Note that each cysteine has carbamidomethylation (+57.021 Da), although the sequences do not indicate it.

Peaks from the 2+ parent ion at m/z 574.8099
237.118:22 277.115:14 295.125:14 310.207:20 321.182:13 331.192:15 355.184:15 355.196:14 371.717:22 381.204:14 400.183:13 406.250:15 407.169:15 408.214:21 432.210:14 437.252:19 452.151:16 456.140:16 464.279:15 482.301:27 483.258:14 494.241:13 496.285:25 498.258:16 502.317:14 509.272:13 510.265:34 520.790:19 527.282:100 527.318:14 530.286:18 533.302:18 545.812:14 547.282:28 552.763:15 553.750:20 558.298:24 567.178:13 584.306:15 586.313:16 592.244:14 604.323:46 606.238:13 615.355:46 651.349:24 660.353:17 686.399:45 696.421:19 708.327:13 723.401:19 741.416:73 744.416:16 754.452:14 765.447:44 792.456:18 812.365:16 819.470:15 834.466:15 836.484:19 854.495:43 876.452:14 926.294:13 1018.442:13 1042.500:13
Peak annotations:
277.12 y2-H2O
295.13 y2
355.20 b4-H2O
408.21 y3
527.28 b6-H2O
586.31 y5-H2O
604.32 y5
723.40 b8-H2O
741.42 b8
836.48 b9-H2O
854.50 b9
Rank 1: IASTTAPVIFE
Chance of being right: 45%
Other contenders: anything else - 55%

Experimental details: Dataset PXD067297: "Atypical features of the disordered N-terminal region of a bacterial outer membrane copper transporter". Species sampled: Caulobacter vibrioides NA1000. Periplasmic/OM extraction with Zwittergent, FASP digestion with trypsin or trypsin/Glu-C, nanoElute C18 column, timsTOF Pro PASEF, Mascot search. The sample: strain: NA1000; medium: PYE. Digestion protease: trypsin. Instrument used: timsTOF Pro.